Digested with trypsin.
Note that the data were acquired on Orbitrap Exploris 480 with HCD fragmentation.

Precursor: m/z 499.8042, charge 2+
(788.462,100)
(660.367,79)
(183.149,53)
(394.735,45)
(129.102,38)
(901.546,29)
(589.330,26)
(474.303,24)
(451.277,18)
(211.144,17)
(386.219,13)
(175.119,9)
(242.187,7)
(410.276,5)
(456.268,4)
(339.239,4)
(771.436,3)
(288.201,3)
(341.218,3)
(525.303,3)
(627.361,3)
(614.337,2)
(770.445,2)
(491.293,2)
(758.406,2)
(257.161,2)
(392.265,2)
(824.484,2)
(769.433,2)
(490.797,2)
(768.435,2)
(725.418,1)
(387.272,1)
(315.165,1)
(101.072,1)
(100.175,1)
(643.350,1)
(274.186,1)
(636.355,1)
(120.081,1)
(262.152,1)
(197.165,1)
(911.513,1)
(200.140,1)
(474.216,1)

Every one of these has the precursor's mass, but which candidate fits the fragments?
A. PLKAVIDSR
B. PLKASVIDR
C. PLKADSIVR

The answer is C. Looking at matched b and y ions, we get 12 for A, 11 for B and 16 for C.

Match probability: 99%
Fragment ions: 175.119 (y1) | 183.149 (a2) | 200.140 (internal KA) | 211.144 (b2) | 242.187 (internal LK) | 257.161 (y2-NH3) | 274.186 (y2) | 315.165 (internal KAD) | 339.239 (b3) | 386.219 (y7-NH3 2+) | 387.272 (y3) | 392.265 (b4-H2O) | 394.735 (y7 2+) | 410.276 (b4) | 451.277 (y8 2+) | 474.303 (y4) | 490.797 (p-H2O 2+) | 491.293 (p-NH3 2+) | 525.303 (b5) | 589.330 (y5) | 660.367 (y6) | 725.418 (b7) | 770.445 (y7-H2O) | 771.436 (y7-NH3) | 788.462 (y7) | 824.484 (b8) | 901.546 (y8)